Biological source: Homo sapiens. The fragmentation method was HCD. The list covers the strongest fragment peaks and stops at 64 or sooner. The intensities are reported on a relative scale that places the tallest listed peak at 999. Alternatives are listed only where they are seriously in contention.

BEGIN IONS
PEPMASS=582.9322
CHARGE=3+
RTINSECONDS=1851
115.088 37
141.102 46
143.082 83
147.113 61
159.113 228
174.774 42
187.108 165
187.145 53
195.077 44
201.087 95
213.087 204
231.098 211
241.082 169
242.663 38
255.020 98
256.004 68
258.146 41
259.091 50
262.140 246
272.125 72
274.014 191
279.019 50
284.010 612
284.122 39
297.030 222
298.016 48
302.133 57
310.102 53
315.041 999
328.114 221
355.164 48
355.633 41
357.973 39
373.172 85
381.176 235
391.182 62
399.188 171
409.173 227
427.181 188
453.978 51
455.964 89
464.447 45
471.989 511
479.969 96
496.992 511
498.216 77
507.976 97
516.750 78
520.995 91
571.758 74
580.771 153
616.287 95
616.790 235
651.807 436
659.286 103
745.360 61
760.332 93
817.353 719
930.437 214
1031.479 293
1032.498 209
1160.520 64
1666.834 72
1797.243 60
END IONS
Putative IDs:
1. Q[Deamidated]ESVAAETLGTHMEDK (very high)
Mods: deamidation on Q1
Molecular formula: C71H115N19O30S
Explained intensity: 40%
Protein match: Fc receptor-like protein 1 (FCRL1, Q96LA6)
Observed mass: 1745.775 Da
Residues whose order the peaks leave open: Q1-E2, S3-V4, H12-M13
Peak annotations:
y1: 147.113
a2: 231.098
b2-H2O: 241.082
internal SVA: 258.146
b2: 259.091
y2: 262.140
internal AAE: 272.125
internal AET-H2O: 284.122
internal AET: 302.133
b3-H2O: 328.114
y3-H2O: 373.172
y3: 391.182
y7²⁺: 409.173
b4-H2O: 427.181
b5-H2O: 498.216
y10-H2O²⁺: 571.758
y10²⁺: 580.771
y11²⁺: 616.287
y12²⁺: 651.807
y5: 659.286
y6: 760.332
b8: 817.353
b9: 930.437
y9: 1031.479
y10: 1160.520